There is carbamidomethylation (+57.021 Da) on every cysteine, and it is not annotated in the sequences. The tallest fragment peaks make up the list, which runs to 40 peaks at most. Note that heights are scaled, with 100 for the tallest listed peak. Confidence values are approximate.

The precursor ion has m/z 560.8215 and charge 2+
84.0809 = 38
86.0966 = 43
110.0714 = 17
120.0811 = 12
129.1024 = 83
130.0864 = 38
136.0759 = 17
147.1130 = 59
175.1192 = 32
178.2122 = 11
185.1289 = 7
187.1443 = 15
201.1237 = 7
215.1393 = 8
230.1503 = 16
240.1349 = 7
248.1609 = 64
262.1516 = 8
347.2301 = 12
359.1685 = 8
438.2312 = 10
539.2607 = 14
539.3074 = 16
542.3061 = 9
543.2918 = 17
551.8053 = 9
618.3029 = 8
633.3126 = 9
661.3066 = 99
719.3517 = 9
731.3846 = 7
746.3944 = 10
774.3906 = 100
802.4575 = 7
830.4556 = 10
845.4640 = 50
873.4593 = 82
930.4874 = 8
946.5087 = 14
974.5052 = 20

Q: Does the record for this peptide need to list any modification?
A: Yes, list acetylation on the N-terminus and deamidation on N5.

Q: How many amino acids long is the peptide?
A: A total of 9 residues.

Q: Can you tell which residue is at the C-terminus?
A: Lysine, symbol K.

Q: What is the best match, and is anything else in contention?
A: (+42.01)-IKFDN(+0.98)LVTK
Posterior probability: 90%

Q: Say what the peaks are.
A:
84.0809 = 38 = imm(K-17)
86.0966 = 43 = imm(L/I)
110.0714 = 17 = ?
120.0811 = 12 = imm(F)
129.1024 = 83 = y1-18
130.0864 = 38 = y1-17
136.0759 = 17 = ?
147.1130 = 59 = y1
175.1192 = 32 = ?
178.2122 = 11 = ?
185.1289 = 7 = ?
187.1443 = 15 = ?
201.1237 = 7 = internal-VT
215.1393 = 8 = ?
230.1503 = 16 = y2-18
240.1349 = 7 = ?
248.1609 = 64 = y2
262.1516 = 8 = ?
347.2301 = 12 = y3
359.1685 = 8 = ?
438.2312 = 10 = ?
539.2607 = 14 = ?
539.3074 = 16 = ?
542.3061 = 9 = ?
543.2918 = 17 = ?
551.8053 = 9 = prec-18^2
618.3029 = 8 = ?
633.3126 = 9 = a5
661.3066 = 99 = b5
719.3517 = 9 = ?
731.3846 = 7 = ?
746.3944 = 10 = a6
774.3906 = 100 = b6
802.4575 = 7 = ?
830.4556 = 10 = ?
845.4640 = 50 = a7
873.4593 = 82 = b7
930.4874 = 8 = ?
946.5087 = 14 = a8
974.5052 = 20 = b8

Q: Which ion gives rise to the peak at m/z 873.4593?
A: At m/z 873.4593 the ion is b7, which denotes the first 7 residues (IKFDNLV), charge 1+.